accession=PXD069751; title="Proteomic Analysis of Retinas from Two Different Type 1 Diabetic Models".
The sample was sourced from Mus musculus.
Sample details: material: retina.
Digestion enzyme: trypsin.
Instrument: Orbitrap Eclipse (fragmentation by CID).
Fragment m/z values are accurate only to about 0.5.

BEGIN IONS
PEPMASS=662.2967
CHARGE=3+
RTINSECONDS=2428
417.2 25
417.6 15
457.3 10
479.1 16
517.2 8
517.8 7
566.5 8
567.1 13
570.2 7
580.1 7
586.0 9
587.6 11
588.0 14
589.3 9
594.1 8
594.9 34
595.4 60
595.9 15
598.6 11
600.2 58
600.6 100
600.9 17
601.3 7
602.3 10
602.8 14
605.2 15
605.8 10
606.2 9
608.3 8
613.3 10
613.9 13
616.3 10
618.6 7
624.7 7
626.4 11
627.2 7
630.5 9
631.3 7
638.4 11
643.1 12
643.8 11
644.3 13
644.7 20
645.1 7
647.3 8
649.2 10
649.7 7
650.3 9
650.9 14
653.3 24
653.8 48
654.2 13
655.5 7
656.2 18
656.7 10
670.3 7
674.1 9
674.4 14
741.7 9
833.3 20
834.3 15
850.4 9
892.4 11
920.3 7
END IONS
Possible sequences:
  AMSTLGIDYAEPSC[Carbamidomethyl]ADAGR - 90%
Mods: carbamidomethylation on C14 | Calculated monoisotopic mass: 1983.8666 Da | Matched intensity: 6% | Bonds covered: 4 of 18 | Order not shown by the fragments: A1-I7, D8-Y9, A10-E11, P12-S13, C14-R19
Peak annotations:
649.2,y6
833.3,y8
517.2,y10^2+
674.4,b7
647.3,y12-18^2+